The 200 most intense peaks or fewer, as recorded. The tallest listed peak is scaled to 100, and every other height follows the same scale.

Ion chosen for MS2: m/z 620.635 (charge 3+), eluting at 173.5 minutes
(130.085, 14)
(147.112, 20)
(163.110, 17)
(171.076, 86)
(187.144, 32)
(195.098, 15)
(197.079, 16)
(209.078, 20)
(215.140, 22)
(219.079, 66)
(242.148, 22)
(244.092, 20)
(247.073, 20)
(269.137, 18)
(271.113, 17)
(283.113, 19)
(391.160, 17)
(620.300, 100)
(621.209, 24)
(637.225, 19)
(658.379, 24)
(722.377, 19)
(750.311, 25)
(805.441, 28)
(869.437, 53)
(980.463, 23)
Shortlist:
#1 DMFDQIIQFTDM(+15.99)VIK (prob. 90%)
Formula: C83H130N18O26S2; Theoretical neutral mass: 1858.8845 Da; Share of listed intensity explained: 46%; Bond coverage: 6 of 14; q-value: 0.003; Protein match: Importin subunit beta-3 (PSE1, P32337); Protein positions: 259-273; Measured neutral mass: 1858.883 Da; Order taken from the database: D1-M2, F3-Q5, I7-Q8, T10-I14
Annotated peaks: y1 = 147.112, y6 = 722.377, y7 = 869.437, b2 = 247.073, b5 = 637.225, b6 = 750.311, y1-17 = 130.085, y7-64 = 805.441, y8-17 = 980.463, a2 = 219.079, int. QI = 242.148, int. DQ = 244.092, int. FDQ = 391.160

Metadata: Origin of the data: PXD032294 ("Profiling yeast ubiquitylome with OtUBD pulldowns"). This sample is of Saccharomyces cerevisiae origin. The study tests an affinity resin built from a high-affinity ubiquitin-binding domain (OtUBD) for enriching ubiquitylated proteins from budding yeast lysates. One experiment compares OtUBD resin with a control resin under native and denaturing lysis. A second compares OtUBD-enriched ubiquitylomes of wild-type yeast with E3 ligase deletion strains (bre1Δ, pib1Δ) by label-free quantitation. Recorded for this sample: material: whole cell lysate, affinity pulldown eluate; medium: YPD; time: mid-exponential phase. Digestion: trypsin. The spectra were recorded on Q Exactive.